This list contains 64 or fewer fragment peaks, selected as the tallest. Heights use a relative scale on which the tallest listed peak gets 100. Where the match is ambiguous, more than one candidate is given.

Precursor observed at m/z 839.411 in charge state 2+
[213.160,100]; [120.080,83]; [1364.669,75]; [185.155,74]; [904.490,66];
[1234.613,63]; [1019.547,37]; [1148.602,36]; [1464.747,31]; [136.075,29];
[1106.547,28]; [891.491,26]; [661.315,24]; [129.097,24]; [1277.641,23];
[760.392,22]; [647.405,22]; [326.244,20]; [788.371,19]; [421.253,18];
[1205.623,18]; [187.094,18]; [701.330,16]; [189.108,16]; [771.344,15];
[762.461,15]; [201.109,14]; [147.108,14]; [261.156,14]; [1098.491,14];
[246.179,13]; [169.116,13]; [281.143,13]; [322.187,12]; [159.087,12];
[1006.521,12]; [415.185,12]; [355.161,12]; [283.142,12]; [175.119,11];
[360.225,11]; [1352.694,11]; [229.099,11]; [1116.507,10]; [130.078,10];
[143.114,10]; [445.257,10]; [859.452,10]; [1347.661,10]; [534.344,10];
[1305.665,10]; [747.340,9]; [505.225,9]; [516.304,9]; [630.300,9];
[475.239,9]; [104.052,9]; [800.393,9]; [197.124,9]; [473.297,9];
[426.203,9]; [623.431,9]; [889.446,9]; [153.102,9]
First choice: PSSTAPMFVVGVNEDK
Conf.: fairly confident
Modifications: none; Calculated mass: 1676.8080 Da; Intensity explained: 17%; Bond coverage: 5 of 15; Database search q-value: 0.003; Specificity: one end was not made by the enzyme; Residues whose order the peaks leave open: P1-A5, P6-M7, G11-V12, N13-K16
Ions assigned:
* 505.225 = y4+
* 661.315 = y6+
* 859.452 = y8+
* 1006.521 = y9+
* 1234.613 = y11+
* 355.161 = b4-H2O+
* 426.203 = b5-H2O+
* 104.052 = imm M
* 120.080 = imm F

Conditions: The protein sample was treated with trypsin for digestion.